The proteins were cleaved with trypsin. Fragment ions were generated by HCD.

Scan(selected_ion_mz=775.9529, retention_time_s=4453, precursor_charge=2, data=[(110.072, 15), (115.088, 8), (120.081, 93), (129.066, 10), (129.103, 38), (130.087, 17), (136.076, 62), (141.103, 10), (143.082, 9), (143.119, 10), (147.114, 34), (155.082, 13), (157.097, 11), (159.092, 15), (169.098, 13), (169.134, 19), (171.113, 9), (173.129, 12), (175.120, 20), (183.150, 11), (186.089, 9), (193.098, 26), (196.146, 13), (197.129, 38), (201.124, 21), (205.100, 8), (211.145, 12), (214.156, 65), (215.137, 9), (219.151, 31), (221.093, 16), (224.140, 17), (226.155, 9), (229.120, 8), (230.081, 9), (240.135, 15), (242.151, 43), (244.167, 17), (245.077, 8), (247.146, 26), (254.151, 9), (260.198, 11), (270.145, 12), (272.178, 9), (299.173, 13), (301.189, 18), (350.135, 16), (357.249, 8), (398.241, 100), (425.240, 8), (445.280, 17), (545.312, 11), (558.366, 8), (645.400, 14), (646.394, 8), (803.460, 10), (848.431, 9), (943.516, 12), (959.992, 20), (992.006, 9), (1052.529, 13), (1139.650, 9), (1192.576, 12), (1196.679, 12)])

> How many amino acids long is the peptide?
15 amino acid residues.

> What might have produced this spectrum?
QIIGPVLDVAFPPGK
Posterior probability: 95%

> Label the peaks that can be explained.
{"y4": 398.241, "imm(F)": 120.081, "a2": 214.156, "b2": 242.151, "y1-18": 129.103, "y1": 147.114, "y3": 301.189, "y1-17": 130.087, "b2-18": 224.140, "y12": 1196.679, "y5": 545.312, "GPV internal": 254.151, "y11": 1139.650, "PVLD internal": 425.240}

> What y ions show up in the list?
y1, y3, y4, y5, y11 and y12.

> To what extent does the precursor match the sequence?
theoretical_mz=775.9507; error=+2.9 ppm.